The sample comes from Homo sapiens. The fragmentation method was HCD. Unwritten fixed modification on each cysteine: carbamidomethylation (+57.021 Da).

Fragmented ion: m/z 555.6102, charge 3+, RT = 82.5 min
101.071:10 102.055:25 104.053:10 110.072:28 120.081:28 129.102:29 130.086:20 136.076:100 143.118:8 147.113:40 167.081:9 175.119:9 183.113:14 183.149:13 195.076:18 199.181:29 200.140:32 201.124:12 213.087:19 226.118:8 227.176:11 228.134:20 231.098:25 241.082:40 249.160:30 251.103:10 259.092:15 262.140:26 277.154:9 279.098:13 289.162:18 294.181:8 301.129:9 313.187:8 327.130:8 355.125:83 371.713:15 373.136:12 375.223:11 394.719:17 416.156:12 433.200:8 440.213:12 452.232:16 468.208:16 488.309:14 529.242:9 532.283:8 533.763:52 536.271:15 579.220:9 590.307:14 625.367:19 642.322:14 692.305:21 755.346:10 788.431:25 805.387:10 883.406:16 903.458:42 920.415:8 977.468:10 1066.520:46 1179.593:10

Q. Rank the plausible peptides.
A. EENLIYDYHLIDK - 0.99

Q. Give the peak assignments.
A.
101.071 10 unassigned
102.055 25 a1
104.053 10 unassigned
110.072 28 Imm-H
120.081 28 unassigned
129.102 29 y1-H2O
130.086 20 y1-NH3
136.076 100 Imm-Y
143.118 8 unassigned
147.113 40 y1
167.081 9 unassigned
175.119 9 unassigned
183.113 14 unassigned
183.149 13 unassigned
195.076 18 unassigned
199.181 29 int. LI-CO
200.140 32 int. NL-CO
201.124 12 unassigned
213.087 19 unassigned
226.118 8 unassigned
227.176 11 int. LI
228.134 20 int. NL
231.098 25 a2
241.082 40 b2-H2O
249.160 30 int. IY-CO
251.103 10 int. YD-CO
259.092 15 b2
262.140 26 y2
277.154 9 int. IY
279.098 13 int. YD
289.162 18 unassigned
294.181 8 unassigned
301.129 9 int. YH
313.187 8 y5++
327.130 8 unassigned
355.125 83 b3-H2O
371.713 15 unassigned
373.136 12 b3
375.223 11 y3
394.719 17 y6++
416.156 12 int. DYH
433.200 8 unassigned
440.213 12 unassigned
452.232 16 y7++
468.208 16 b4-H2O
488.309 14 y4
529.242 9 int. DYHL
532.283 8 unassigned
533.763 52 y8++
536.271 15 unassigned
579.220 9 int. YDYH
590.307 14 y9++
625.367 19 y5
642.322 14 unassigned
692.305 21 unassigned
755.346 10 unassigned
788.431 25 y6
805.387 10 unassigned
883.406 16 unassigned
903.458 42 y7
920.415 8 unassigned
977.468 10 unassigned
1066.520 46 y8
1179.593 10 unassigned

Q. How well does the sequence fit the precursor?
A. m/z (calc) = 555.6104; error = -0.3 ppm.